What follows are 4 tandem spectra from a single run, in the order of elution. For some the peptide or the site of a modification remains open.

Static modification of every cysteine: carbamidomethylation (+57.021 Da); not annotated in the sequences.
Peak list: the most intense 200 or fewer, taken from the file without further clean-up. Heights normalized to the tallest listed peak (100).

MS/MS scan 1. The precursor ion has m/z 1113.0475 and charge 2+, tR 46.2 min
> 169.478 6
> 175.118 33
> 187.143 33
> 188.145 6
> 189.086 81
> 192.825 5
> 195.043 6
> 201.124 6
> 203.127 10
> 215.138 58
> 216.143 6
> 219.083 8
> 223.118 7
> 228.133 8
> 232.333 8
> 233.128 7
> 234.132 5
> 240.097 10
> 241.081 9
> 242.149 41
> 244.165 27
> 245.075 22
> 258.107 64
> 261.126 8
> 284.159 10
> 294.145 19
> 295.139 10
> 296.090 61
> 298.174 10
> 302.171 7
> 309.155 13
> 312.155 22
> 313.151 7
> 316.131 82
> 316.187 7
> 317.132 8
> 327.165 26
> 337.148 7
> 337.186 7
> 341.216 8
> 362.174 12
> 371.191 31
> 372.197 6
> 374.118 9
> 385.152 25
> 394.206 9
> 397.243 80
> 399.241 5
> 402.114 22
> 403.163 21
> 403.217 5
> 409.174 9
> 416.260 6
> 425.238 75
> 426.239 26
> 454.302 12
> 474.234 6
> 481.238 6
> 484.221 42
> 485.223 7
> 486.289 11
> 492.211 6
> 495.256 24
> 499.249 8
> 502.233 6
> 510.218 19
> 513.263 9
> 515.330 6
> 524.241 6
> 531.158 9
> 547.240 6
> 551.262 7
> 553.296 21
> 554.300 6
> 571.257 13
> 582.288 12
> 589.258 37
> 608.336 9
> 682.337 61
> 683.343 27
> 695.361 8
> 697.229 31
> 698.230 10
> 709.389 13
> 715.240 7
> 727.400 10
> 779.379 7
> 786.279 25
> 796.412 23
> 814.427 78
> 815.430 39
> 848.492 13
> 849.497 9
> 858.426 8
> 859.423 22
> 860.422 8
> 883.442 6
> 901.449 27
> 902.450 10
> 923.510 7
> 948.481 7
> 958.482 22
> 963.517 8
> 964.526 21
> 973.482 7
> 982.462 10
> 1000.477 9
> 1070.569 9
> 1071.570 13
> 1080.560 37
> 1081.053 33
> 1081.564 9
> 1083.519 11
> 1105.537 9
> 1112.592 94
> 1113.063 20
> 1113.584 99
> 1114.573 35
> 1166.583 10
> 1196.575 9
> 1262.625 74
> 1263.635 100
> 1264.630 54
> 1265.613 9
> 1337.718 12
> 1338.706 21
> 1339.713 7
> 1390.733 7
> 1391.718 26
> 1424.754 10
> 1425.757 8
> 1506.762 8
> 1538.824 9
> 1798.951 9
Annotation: 175.118 y1, 187.143 a2, 188.145 a2+i, 215.138 b2, 216.143 b2+i, 298.174 b3-CH4SO, 362.174 b3, 416.260 y3, 515.330 y4, 848.492 y7, 849.497 y7+i, 963.517 y8, 964.526 y8+i, 1262.625 y11, 1263.635 y11+i, 1264.630 y11+2i, 1390.733 y12
Interpretation: TLM[Oxidation]LN[Deamidated]EDKPSDDFSVVLQR selected as M+1 (confidence 50%); TLM[Oxidation]LNEDKPSDDFSVVLQR selected as M+2 (confidence 10%)
Deamidation and a 13C precursor both add about 1 Da.

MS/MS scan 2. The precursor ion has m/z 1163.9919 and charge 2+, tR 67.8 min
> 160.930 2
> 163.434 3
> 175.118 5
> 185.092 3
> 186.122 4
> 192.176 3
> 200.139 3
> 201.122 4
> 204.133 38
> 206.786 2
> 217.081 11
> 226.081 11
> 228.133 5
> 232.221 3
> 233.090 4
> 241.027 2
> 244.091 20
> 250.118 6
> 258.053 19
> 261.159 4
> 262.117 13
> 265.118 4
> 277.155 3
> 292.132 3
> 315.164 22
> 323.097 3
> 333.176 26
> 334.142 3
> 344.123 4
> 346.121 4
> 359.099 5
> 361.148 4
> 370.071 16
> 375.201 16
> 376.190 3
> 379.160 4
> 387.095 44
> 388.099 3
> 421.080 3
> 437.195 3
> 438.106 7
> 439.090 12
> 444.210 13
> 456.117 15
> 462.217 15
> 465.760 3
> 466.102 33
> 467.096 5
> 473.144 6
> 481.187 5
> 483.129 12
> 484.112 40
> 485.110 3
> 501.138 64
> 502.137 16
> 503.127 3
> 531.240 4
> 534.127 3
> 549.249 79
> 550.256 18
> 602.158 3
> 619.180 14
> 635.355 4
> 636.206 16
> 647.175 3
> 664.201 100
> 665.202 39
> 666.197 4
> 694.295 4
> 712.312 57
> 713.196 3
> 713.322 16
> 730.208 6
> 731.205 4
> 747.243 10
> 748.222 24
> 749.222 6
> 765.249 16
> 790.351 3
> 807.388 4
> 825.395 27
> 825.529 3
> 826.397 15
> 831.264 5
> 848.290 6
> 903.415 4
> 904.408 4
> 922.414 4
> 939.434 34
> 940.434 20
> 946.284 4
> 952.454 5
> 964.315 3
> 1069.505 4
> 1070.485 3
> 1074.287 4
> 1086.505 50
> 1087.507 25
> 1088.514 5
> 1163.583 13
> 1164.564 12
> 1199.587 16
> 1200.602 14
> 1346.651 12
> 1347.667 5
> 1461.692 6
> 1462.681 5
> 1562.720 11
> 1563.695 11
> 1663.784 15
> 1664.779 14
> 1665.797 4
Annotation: 186.122 y2-H2O, 200.139 internal NL-CO, 204.133 y2, 217.081 internal TD, 226.081 internal EN-H2O, 228.133 internal NL, 241.027 b2-NH3, 244.091 internal EN, 258.053 b2, 261.159 internal FI, 262.117 internal FN, 265.118 internal YT, 277.155 internal LY, 315.164 y3-H2O, 333.176 y3, 346.121 internal SEE, 359.099 a3, 361.148 internal NYT-H2O, 370.071 b3-NH3, 375.201 internal IFN, 379.160 internal NYT, 387.095 b3, 388.099 b3+i, 444.210 y4-H2O, 462.217 y4, 473.144 a4, 481.187 internal YTTD, 483.129 b4-H2O, 484.112 b4-NH3, 501.138 b4, 502.137 b4+i, 531.240 y5-H2O, 549.249 y5, 550.256 y5+i, 636.206 a5, 647.175 b5-NH3, 664.201 b5, 665.202 b5+i, 694.295 y6-H2O, 712.312 y6, 713.322 y6+i, 747.243 b6-H2O, 748.222 b6-NH3, 749.222 b6-NH3+i, 765.249 b6, 807.388 y7-H2O, 825.395 y7, 826.397 y7+i, 848.290 b7-H2O, 922.414 y8-NH3, 939.434 y8, 940.434 y8+i, 1086.505 y9, 1087.507 y9+i, 1088.514 y9+2i, 1199.587 y10, 1346.651 y11, 1461.692 y12, 1562.720 y13, 1663.784 y14, 1664.779 y14+i
Interpretation: CN[Ammonia-loss]ENYTTDFIFNLYSEEGK (confidence 75%)

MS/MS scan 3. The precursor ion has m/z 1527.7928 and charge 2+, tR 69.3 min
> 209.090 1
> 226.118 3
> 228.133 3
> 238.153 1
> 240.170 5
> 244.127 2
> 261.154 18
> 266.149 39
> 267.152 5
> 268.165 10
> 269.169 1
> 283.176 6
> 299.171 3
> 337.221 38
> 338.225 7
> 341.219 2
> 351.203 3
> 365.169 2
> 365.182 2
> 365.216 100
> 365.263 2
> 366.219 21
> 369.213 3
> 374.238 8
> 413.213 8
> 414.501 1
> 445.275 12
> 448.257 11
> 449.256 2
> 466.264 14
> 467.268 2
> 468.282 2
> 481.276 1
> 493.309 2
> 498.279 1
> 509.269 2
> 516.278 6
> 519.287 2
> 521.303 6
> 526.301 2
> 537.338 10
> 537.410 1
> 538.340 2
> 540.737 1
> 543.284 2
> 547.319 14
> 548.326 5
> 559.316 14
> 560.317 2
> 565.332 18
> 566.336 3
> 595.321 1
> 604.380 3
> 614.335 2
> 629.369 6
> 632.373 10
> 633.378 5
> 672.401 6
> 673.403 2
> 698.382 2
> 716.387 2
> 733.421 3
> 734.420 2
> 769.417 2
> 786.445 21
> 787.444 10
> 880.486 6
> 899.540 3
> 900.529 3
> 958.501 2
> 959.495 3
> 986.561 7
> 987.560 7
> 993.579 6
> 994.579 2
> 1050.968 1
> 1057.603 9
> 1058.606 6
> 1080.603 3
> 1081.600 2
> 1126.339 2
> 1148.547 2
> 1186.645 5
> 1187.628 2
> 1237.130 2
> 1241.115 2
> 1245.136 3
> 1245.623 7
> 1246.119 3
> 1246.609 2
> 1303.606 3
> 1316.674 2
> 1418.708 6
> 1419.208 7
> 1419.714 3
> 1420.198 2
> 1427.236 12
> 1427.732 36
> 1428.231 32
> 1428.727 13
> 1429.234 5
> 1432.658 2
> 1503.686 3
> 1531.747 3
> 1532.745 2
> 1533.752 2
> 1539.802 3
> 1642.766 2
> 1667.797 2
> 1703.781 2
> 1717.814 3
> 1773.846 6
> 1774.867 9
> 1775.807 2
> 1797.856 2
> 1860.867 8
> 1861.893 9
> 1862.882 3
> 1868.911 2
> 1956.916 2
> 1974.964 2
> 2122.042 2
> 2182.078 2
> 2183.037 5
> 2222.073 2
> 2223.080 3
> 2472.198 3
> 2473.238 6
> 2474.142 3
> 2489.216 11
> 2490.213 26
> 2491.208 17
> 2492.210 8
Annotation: 228.133 internal IN, 244.127 y2-NH3, 261.154 y2, 266.149 internal PPA, 267.152 internal PPA+i, 268.165 internal PAV, 269.169 internal PAV+i, 299.171 internal LNA, 341.219 internal INL, 365.216 internal VPPA, 366.219 internal VPPA+i, 369.213 internal PGIT, 374.238 y3, 413.213 internal NLNA, 445.275 y4, 448.257 b5-H2O, 449.256 b5-H2O+i, 466.264 b5, 467.268 b5+i, 516.278 internal PGITF, 519.287 internal PPAVPG, 537.338 a6, 538.340 a6+i, 547.319 b6-H2O, 548.326 b6-H2O+i, 559.316 y5, 560.317 y5+i, 565.332 b6, 566.336 b6+i, 672.401 y6, 673.403 y6+i, 769.417 y7-NH3, 786.445 y7, 787.444 y7+i, 899.540 y8, 986.561 y9, 987.560 y9+i, 1057.603 y10, 1058.606 y10+i, 1080.603 b11, 1081.600 b11+i, 1186.645 y11, 1237.130 y24-NH3^2, 1245.623 y24^2, 1246.119 y24^2+i, 1418.708 y28-H2O^2, 1419.208 y28-H2O^2+i, 1419.714 y28-H2O^2+2i, 1427.732 y28^2, 1428.231 y28^2+i, 1428.727 y28^2+2i, 1429.234 y28^2+3i, 1531.747 y14, 1532.745 y14+i, 1533.752 y14+2i, 1642.766 y15-H2O, 1717.814 y16, 1774.867 y17, 1861.893 y18, 1862.882 y18+i, 1868.911 b19, 1956.916 y19-H2O, 1974.964 y19, 2122.042 y20, 2472.198 y24-H2O, 2473.238 y24-NH3, 2490.213 y24, 2491.208 y24+i, 2492.210 y24+2i
Interpretation: TVPPAVPGITFLSGGQ[Deamidated]SEEEASINLNAINK (confidence 95%)
Molecular formula: C134H216N34O47
Error: +5.0 ppm
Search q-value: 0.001
Stretches of unproven order: T1-V2, P3-A5, P7-T10, G15-Q16, S17-E19, N29-K30

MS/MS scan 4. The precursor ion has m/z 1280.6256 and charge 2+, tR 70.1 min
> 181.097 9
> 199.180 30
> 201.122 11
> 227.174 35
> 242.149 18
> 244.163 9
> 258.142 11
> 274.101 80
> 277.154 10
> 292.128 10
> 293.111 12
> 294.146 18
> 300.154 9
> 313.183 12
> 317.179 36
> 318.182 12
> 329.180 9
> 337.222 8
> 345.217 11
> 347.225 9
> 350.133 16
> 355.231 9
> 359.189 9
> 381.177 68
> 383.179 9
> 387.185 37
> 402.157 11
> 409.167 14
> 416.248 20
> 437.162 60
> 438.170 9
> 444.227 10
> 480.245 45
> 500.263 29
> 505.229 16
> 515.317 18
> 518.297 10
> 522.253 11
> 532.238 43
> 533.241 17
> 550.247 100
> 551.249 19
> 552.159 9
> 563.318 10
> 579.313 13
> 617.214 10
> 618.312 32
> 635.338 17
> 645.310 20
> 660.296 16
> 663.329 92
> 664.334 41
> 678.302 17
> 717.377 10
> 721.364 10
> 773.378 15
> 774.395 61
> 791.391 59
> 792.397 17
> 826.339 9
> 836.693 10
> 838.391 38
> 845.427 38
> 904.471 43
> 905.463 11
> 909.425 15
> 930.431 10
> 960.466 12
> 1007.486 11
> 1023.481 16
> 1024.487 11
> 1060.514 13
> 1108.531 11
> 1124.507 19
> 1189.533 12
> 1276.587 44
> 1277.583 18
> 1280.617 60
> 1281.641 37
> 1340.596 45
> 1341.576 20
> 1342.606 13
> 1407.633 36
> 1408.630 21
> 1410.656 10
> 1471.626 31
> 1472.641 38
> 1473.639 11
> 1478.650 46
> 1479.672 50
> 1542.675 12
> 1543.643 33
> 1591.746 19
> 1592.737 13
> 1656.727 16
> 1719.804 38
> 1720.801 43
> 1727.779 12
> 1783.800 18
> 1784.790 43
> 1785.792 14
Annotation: 199.180 a2, 227.174 b2, 242.149 internal IGA, 258.142 internal ISG, 274.101 internal SGE, 294.146 y2, 313.183 internal GALA, 317.179 y3-CH4SO, 318.182 y3-CH4SO+i, 350.133 internal GEY, 355.231 internal IGAL, 381.177 y3, 387.185 internal ISGE, 416.248 y4-CH4SO, 437.162 internal SGEY, 480.245 y4, 500.263 b5, 515.317 y5-CH4SO, 579.313 y5, 635.338 a6, 645.310 b6-H2O, 663.329 b6, 664.334 b6+i, 774.395 y8-CH4SO, 838.391 y8, 845.427 y9-CH4SO, 904.471 b9, 909.425 y9, 1023.481 y10, 1024.487 y10+i, 1060.514 y11-CH4SO, 1124.507 y11, 1276.587 y13-CH4SO, 1277.583 y13-CH4SO+i, 1340.596 y13, 1407.633 y14-CH4SO, 1408.630 y14-CH4SO+i, 1471.626 y14, 1472.641 y14+i, 1473.639 y14+2i, 1542.675 y15, 1591.746 y16-CH4SO, 1592.737 y16-CH4SO+i, 1719.804 y18-CH4SO, 1720.801 y18-CH4SO+i, 1783.800 y18, 1784.790 y18+i, 1785.792 y18+2i
Interpretation: LISGEYIGALAMSETNAGSDVVSM[Oxidation]K selected as M+1 (confidence 99%)
Molecular formula: C108H179N27O40S2
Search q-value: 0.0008
Stretches of unproven order: S3-E5, G8-A9, S13-E14, G18-D20, M24-K25

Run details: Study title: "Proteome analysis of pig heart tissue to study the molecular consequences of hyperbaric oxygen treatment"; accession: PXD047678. Species of origin: Sus scrofa domesticus. Sample conditions: material: heart tissue (left ventricle); treatment: control (normobaric ventilation); extract: Triton X-100 insoluble pellet (myofilaments). The proteins underwent trypsin digestion. The measurements used Q Exactive as the mass spectrometer and HCD for fragmentation.